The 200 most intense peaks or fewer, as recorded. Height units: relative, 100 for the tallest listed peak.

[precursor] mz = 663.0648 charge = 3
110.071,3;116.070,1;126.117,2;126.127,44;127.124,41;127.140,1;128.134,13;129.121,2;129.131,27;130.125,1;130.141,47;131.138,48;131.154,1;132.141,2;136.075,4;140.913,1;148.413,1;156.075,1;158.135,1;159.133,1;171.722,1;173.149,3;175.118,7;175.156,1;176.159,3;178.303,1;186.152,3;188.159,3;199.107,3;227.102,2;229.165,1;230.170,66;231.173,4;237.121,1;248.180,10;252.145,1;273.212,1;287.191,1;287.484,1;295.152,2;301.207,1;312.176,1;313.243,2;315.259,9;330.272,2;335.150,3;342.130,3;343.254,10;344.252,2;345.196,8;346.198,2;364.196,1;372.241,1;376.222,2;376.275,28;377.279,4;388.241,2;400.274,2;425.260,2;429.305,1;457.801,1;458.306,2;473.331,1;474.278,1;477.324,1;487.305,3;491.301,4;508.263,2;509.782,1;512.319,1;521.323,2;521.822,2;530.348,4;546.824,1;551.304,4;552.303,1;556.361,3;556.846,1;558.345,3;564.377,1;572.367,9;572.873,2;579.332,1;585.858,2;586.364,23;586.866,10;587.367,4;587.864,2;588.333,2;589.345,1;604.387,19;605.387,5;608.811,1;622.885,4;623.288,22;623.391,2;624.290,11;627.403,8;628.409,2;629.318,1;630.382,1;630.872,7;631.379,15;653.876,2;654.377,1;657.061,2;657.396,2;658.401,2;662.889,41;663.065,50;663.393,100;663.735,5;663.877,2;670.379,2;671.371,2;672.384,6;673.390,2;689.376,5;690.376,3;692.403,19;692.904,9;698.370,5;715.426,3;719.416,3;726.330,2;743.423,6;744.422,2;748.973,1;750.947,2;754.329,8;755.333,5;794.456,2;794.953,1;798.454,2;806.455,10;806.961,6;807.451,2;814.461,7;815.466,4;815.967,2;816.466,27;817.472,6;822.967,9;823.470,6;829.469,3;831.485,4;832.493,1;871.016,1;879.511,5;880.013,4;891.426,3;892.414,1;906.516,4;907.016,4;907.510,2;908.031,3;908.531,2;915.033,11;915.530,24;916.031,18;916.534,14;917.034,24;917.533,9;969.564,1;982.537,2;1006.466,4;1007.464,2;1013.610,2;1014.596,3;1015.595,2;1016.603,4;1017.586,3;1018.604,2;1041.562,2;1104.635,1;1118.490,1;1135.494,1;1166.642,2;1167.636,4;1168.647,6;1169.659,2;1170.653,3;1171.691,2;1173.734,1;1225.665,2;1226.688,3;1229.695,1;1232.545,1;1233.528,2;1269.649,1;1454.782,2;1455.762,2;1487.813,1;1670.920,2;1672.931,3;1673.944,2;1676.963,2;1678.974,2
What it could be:
- [TMT6plex]-IGSANAAK[TMT6plex]PDLDK[TMT6plex] 0.99
Modifications: a TMT 6/10/11-plex tag on the N-terminus, a TMT 6/10/11-plex tag on K8 and a TMT 6/10/11-plex tag on K13
Calculated mass: 1986.1718 Da
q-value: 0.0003
Specificity: one end was not made by the enzyme
Order not shown by the fragments: none
Identified fragments: 126.117 reporter, 126.127 reporter, 127.124 reporter, 127.140 reporter, 128.134 reporter, 129.131 reporter, 130.141 reporter, 131.138 reporter, 132.141 reporter M+1, 230.170 cleaved tag, 231.173 cleaved tag M+1, 315.259 a1, 343.254 b1, 376.275 y1, 377.279 y1 M+1, 400.274 b2, 474.278 y2-NH3, 487.305 b3, 491.301 y2, 530.348 a4, 558.345 b4, 586.364 b8^2, 586.866 b8^2 M+1, 587.367 b8^2 M+2, 587.864 b8^2 M+3, 604.387 y3, 605.387 y3 M+1, 622.885 y7^2, 623.391 y7^2 M+1, 657.061 parent-H2O^3, 657.396 parent-H2O^3 M+1, 663.065 parent^3, 672.384 b5, 673.390 b5 M+1, 692.403 b10^2, 692.904 b10^2 M+1, 715.426 y9^2, 719.416 y4, 743.423 b6, 744.422 b6 M+1, 750.947 y10^2, 794.456 y11^2, 794.953 y11^2 M+1, 798.454 y5-H2O, 806.455 b12^2, 806.961 b12^2 M+1, 814.461 b7, 815.466 b7 M+1, 816.466 y5, 817.472 y5 M+1, 822.967 y12^2, 823.470 y12^2 M+1, 1173.734 y6

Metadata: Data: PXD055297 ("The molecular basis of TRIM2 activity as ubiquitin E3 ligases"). Species in the dataset: Homo sapiens and Mus musculus. Sample details: method: TMT isobaric labelling, high pH reversed-phase fractionation, nanoLC-MS/MS DDA; fraction: fraction 3. The peptides come from proteins digested with trypsin. Fragmentation mode: HCD.